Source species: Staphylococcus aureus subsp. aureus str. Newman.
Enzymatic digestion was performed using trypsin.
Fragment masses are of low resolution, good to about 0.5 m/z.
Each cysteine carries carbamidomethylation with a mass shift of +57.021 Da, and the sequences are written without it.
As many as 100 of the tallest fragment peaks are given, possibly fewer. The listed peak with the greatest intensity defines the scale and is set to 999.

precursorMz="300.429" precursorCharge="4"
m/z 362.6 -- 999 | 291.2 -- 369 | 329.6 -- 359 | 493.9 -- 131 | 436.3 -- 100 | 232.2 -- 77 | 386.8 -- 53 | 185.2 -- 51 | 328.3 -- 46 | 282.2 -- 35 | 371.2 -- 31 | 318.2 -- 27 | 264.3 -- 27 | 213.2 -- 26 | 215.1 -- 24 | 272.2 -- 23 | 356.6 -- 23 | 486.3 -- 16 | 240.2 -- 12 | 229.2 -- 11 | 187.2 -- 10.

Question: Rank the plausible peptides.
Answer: IVDVHISHLR[Label:13C(6)15N(4)] [99%]

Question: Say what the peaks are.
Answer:
b2: 213.2
y7^3+: 291.2
y5^2+: 318.2
b3: 328.3
y8^3+: 329.6
y9^3+: 362.6
y6^2+: 386.8
y7^2+: 436.3
y8^2+: 493.9